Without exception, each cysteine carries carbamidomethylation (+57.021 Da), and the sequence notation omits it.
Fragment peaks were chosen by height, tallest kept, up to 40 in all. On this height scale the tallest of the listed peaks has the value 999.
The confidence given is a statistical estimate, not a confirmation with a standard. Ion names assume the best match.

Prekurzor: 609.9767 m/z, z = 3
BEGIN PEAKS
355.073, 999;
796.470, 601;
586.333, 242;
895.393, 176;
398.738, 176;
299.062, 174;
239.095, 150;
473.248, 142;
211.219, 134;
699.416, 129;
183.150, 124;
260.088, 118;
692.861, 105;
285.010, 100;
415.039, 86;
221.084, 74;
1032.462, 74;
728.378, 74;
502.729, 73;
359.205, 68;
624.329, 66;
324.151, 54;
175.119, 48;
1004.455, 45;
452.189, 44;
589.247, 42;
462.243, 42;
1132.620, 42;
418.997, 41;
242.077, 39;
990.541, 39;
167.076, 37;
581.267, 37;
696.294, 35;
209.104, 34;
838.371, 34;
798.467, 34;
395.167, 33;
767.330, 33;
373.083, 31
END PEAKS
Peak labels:
- 175.119: y1
- 209.104: AH internal
- 242.077: b3-H2O
- 260.088: b3
- 359.205: y3
- 395.167: AHDA internal
- 398.738: y7^2
- 473.248: y4
- 581.267: b6
- 586.333: y5
- 624.329: y12^2
- 692.861: y13^2
- 696.294: b7
- 699.416: y6
- 728.378: y14^2
- 767.330: b8
- 796.470: y7
- 838.371: b9
- 895.393: b10
- 990.541: y9
- 1132.620: y11
Top candidate: DGSIAHDAAGHPLINPSR
ID confidence: 0.99
Molecular formula: C77H122N26O26
Theoretical neutral mass: 1826.9024 Da
Precursor mass error: +3.2 ppm
Share of listed intensity explained: 49%
Bonds covered: 14 of 17
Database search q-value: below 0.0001
Protein's organism: Brucella abortus
Precursor neutral mass: 1826.908 Da

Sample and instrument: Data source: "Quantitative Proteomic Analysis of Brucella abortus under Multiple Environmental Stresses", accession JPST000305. Material from Brucella abortus was analysed. Conditions of this sample: strain: 104-M; material: cells. Digest: trypsin. The peptides were measured on Q Exactive.